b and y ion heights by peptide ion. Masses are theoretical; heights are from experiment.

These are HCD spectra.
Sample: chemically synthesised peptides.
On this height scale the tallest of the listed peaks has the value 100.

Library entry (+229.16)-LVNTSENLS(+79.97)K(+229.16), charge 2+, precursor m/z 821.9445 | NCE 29
[343.254, 100%] b1; [376.276, 79%] y1; [442.323, 68%] b2; [543.274, 9%] y2; [556.366, 36%] b3; [657.413, 21%] b4; [744.445, 16%] b5; [873.488, 26%] b6; [987.531, 23%] b7; [1100.615, 22%] b8

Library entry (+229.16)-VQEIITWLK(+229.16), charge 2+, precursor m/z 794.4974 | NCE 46
[329.239, 51%] b1; [376.276, 43%] y1; [457.297, 46%] b2; [489.360, 23%] y2; [586.340, 100%] b3; [675.439, 12%] y3; [699.424, 41%] b4; [776.487, 11%] y4; [812.508, 16%] b5; [889.571, 4%] y5;
[913.556, 7%] b6; [1002.655, 1%] y6

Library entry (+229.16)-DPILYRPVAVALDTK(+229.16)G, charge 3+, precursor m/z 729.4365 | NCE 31
[345.197, 88%] b1; [433.297, 6%] y2; [494.295, 37%] b6 2+; [534.345, 52%] y3; [555.334, 5%] b3; [592.355, 4%] b8 2+; [627.874, 6%] b9 2+; [649.372, 13%] y4; [668.418, 13%] b4; [677.408, 7%] b10 2+;
[678.414, 6%] y11 2+; [712.927, 11%] b11 2+; [759.946, 2%] y12 2+; [762.456, 11%] y5; [769.469, 5%] b12 2+; [826.982, 68%] b13 2+; [831.481, 4%] b5; [833.493, 16%] y6; [921.556, 100%] y15 2+; [1003.599, 4%] y8;
[1199.720, 16%] y10